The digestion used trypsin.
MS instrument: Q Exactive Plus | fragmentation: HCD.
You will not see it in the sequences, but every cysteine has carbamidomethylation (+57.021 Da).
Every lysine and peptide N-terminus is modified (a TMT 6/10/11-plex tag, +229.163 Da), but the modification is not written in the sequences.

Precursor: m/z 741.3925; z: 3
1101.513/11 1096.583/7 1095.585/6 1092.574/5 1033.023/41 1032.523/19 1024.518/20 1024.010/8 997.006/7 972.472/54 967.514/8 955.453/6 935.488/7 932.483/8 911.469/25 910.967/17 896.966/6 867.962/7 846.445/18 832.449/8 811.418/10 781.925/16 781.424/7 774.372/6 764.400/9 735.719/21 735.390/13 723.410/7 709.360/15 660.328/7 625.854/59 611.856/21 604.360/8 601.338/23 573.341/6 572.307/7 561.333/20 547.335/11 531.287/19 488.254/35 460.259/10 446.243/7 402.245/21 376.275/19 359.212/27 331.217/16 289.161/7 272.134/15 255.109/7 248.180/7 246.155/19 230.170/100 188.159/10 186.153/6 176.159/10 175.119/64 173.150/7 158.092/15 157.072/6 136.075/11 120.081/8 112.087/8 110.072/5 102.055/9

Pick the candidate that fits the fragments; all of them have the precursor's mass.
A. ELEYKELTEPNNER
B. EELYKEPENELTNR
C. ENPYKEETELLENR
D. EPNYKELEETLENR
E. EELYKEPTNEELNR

Result: E, EELYKEPTNEELNR.

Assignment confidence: 0.99
Peak labels:
230.17	tag ion
175.12	y1
625.85	b6^2
972.47	y8
488.25	b2
359.21	b1
911.47	b11^2+i
601.34	b3
735.72	precursor-NH3^3
402.25	y3
561.33	b5^2
531.29	y4
846.45	b10^2
910.97	b11^2
331.22	a1
781.93	b9^2
272.13	y2-NH3
158.09	y1-NH3
735.39	precursor-H2O^3
136.08	Y immonium
1101.51	y9
811.42	y11^2
460.26	a2
102.06	E immonium
764.40	b4
932.48	y13^2
112.09	R-NH3 immonium
967.51	b12^2
289.16	y2
660.33	y5
867.96	y12^2
955.45	y8-NH3
573.34	a3
774.37	y6